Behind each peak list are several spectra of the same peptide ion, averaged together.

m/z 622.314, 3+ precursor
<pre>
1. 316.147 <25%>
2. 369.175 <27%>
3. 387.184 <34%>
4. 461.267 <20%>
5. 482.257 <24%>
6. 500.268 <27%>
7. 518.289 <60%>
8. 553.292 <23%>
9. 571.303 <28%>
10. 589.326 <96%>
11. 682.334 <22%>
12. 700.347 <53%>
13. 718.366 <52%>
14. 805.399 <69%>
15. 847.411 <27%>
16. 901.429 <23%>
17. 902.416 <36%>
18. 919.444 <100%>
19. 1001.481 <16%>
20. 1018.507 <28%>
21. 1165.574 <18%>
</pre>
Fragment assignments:
ion	m/z
y4	461.267
y5	518.289
y6	589.326
y7	718.366
y8	805.399
y9	919.444
y10	1018.507
y11	1165.574
b3	316.147
b4	387.184
b5	500.268
b6	571.303
b7	700.347
b8	847.411
y9-H2O	901.429
y9-NH3	902.416
y10-NH3	1001.481
b4-H2O	369.175
b5-H2O	482.257
b6-H2O	553.292
b7-H2O	682.334
Candidate sequences:
#1 SVEALAEFVNSEAGTNVK - high
PTMs: none
Theoretical neutral mass: 1863.9214 Da
Share of listed intensity explained: 100%
Bonds covered: 12 of 17
Order not fixed by the main ion series: S1-E3, T15-K18

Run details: The analysed material came from Zea mays. The fragments were produced by CID.